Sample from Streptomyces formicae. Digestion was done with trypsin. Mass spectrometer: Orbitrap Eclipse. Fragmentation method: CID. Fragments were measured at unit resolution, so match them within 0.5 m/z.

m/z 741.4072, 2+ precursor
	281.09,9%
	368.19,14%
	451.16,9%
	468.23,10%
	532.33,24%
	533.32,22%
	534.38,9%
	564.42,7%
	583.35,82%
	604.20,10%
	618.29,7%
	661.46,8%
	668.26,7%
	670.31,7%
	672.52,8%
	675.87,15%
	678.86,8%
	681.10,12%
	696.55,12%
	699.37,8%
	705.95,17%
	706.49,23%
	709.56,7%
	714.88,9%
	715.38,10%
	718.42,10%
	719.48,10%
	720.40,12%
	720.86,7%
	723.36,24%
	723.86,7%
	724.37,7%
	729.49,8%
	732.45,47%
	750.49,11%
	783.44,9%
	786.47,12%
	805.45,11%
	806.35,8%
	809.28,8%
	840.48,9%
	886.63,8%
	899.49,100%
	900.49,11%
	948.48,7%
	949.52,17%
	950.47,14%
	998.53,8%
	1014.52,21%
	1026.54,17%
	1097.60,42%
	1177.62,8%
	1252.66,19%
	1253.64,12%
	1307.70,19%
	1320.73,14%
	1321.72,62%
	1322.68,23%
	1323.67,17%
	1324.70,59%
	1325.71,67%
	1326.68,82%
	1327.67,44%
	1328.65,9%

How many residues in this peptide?
The peptide has 10 residues.

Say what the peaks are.
368.19: y3-NH3+
468.23: b1+
583.35: b2+
668.26: a3+
699.37: y6+
732.45: parent-H2O++
783.44: b4+
786.47: y7+
840.48: b5+
899.49: y8+
900.49: y8+ 13C
998.53: a6+
1014.52: y9+
1026.54: b6+
1097.60: b7+
1177.62: b8-NH3+
1307.70: b9+

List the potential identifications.
[TMTpro]-YDLSGWAPLR
Confidence: very high

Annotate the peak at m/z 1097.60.
m/z 1097.60: b7+, the first 7 residues (YDLSGWA), charge 1+.

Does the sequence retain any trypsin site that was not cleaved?
Zero.